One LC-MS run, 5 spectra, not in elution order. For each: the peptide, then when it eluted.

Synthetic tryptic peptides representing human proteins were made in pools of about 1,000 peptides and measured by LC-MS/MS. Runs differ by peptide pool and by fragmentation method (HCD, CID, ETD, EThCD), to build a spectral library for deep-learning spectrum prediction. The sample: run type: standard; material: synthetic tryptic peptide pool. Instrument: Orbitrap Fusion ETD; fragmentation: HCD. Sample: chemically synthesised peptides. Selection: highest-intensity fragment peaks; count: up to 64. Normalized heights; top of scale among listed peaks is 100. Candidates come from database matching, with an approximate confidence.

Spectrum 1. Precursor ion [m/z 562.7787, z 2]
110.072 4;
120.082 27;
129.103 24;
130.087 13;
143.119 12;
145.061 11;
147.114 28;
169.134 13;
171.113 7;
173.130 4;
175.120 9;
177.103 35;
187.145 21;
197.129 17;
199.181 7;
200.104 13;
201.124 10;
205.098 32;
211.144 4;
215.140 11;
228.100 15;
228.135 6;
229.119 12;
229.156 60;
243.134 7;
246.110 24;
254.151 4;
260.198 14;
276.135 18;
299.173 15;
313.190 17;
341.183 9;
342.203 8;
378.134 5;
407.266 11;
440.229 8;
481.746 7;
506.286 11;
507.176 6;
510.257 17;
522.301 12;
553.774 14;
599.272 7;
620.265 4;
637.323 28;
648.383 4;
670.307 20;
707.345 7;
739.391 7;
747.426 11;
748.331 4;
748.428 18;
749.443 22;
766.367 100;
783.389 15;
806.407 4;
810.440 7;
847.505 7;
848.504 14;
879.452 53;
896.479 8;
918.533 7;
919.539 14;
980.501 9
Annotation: 147.114: y1 +K; 260.198: y2 +L; 407.266: y3 +F; 522.301: y4 +D; 637.323: y5 +D; 766.367: y6 +E; 879.452: y7 +L; 440.229: y7 2+; 980.501: y8 +T; 145.061: b2 +SG; 246.110: b3 +T; 129.103: y1-H2O; 130.087: y1-NH3; 481.746: y8-H2O 2+; 510.257: y9-H2O 2+; 228.100: b3-H2O; 341.183: b4-H2O; 553.774: precursor-H2O 2+; 187.145: internal TL-CO; 197.129: internal TL-H2O; 215.140: internal TL; 243.134: internal LE; 378.134: internal DDF; 507.176: internal EDDF; 120.082: Imm-F
Rank 1: SGTLEDDFLK
Match probability: 99%
RT: 40.0 min

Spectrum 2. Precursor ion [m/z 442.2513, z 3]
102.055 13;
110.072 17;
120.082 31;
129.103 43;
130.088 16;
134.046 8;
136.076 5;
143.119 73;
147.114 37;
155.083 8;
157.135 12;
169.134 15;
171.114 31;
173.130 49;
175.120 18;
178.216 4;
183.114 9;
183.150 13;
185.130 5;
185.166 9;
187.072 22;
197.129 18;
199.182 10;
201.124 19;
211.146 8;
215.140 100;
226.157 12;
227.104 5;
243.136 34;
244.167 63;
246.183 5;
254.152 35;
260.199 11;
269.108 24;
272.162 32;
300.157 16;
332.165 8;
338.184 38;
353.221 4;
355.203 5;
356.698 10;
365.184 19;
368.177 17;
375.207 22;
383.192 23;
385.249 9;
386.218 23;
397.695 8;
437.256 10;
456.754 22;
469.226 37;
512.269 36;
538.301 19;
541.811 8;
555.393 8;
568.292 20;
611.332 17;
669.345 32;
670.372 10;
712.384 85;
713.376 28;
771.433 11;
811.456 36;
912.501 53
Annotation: 147.114: y1 +K; 244.167: y2 +P; 375.207: y3 +M; 512.269: y4 +H; 611.332: y5 +V; 712.384: y6 +T; 356.698: y6 2+; 811.456: y7 +V; 912.501: y8 +T; 456.754: y8 2+; 541.811: y10 2+ +GI; 243.136: b2 +IE; 300.157: b3 +G; 129.103: y1-H2O; 130.088: y1-NH3; 226.157: y2-H2O; 215.140: a2; 272.162: a3; 143.119: internal GI-CO; 171.114: internal GI; 173.130: internal TV-CO; 183.114: internal TV-H2O; 187.072: internal EG; 201.124: internal TV; 269.108: internal HM; 338.184: internal TVH; 368.177: internal VHM; 437.256: internal VTVH; 469.226: internal TVHM; 102.055: Imm-E; 110.072: Imm-H; 713.376: y6 isotope
Rank 1: IEGITVTVHMPK
Match probability: 99%
RT: 37.8 min

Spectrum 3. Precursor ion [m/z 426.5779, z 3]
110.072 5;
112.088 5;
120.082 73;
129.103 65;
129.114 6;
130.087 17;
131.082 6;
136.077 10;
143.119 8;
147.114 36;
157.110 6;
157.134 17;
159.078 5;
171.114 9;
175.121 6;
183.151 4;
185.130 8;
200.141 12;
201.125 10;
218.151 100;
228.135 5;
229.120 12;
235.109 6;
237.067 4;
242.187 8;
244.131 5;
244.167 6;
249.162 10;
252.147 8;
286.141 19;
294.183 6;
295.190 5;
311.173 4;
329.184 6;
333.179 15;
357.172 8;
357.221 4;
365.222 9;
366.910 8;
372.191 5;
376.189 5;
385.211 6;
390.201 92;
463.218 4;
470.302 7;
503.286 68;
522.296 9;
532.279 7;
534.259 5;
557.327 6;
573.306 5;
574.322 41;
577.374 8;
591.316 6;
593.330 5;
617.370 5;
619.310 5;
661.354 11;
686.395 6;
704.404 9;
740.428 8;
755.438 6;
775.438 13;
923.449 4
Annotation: 147.114: y1 +K; 218.151: y2 +A; 333.179: y3 +D; 390.201: y4 +G; 503.286: y5 +L; 252.147: y5 2+; 574.322: y6 +A; 661.354: y7 +S; 242.187: b2 +KL; 470.302: b4 +DL; 617.370: b5 +F; 704.404: b6 +S; 775.438: b7 +A; 129.103: y1-H2O; 130.087: y1-NH3; 200.141: y2-H2O; 201.125: y2-NH3; 372.191: y4-H2O; 686.395: b6-H2O; 131.082: internal SA-CO; 143.119: internal LG-CO; 157.134: internal AL-CO; 159.078: internal SA; 171.114: internal LG; 185.130: internal AL; 229.120: internal LD; 235.109: internal FS; 286.141: internal LGD; 329.184: internal SALG; 376.189: internal DLF; 463.218: internal DLFS; 120.082: Imm-F
Rank 1: KLDLFSALGDAK
Match probability: 99%
RT: 41.9 min

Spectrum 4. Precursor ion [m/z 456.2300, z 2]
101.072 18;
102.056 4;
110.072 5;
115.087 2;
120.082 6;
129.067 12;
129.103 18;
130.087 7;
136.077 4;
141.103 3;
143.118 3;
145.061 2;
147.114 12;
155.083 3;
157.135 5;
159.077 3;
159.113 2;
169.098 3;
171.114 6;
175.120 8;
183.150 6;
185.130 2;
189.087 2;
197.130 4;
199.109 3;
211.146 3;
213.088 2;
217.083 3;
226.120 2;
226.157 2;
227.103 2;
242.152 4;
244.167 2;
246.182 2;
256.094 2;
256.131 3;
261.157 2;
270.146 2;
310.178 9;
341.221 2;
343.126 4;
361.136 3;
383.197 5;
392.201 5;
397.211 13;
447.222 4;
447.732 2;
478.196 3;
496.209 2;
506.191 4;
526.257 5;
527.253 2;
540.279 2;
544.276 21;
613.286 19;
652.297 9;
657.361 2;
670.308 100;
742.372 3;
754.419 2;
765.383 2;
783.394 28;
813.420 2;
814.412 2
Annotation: 147.114: y1 +K; 310.178: y2 +Y; 397.211: y3 +S; 526.257: y4 +E; 613.286: y5 +S; 670.308: y6 +G; 783.394: y7 +L; 392.201: y7 2+; 129.067: b2 +GA; 242.152: b3 +L; 129.103: y1-H2O; 130.087: y1-NH3; 652.297: y6-H2O; 765.383: y7-H2O; 383.197: y7-H2O 2+; 101.072: a2; 447.222: precursor-H2O 2+; 143.118: internal LG-CO; 145.061: internal GS; 157.135: internal AL-CO; 171.114: internal LG; 185.130: internal AL; 189.087: internal SE-CO; 217.083: internal SE; 361.136: internal GSES; 102.056: Imm-E; 136.077: Imm-Y; 527.253: y4 isotope
Rank 1: GALGSESYK
Match probability: 99%
RT: 19.7 min

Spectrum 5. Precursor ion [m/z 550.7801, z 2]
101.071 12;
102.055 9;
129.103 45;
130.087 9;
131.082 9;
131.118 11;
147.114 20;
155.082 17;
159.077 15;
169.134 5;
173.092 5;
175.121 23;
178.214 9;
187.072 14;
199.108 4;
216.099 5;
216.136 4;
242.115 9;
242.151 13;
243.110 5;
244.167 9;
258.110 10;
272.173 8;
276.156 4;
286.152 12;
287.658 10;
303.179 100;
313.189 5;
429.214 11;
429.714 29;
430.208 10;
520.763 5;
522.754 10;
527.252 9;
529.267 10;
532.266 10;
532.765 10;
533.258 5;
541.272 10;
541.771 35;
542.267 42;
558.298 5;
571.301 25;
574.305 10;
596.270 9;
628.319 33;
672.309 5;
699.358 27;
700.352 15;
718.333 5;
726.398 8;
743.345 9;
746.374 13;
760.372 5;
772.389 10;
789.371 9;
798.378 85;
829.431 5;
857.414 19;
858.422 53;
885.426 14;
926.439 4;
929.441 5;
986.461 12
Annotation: 175.121: y1 +R; 303.179: y2 +Q; 574.305: y4 +RD; 760.372: y6 +AD; 155.082: b2 +PG; 242.115: b3 +S; 527.252: b6 +VAD; 798.378: b8 +RD; 926.439: b9 +Q; 286.152: y2-NH3; 672.309: y5-NH3; 743.345: y6-NH3; 929.441: y8-NH3; 986.461: y9-NH3; 541.771: precursor-H2O 2+; 542.267: precursor-NH3 2+; 159.077: internal AD-CO; 187.072: internal AD; 101.071: Imm-Q
Rank 1: PGSVADRDQR
Match probability: 99%
RT: 16.8 min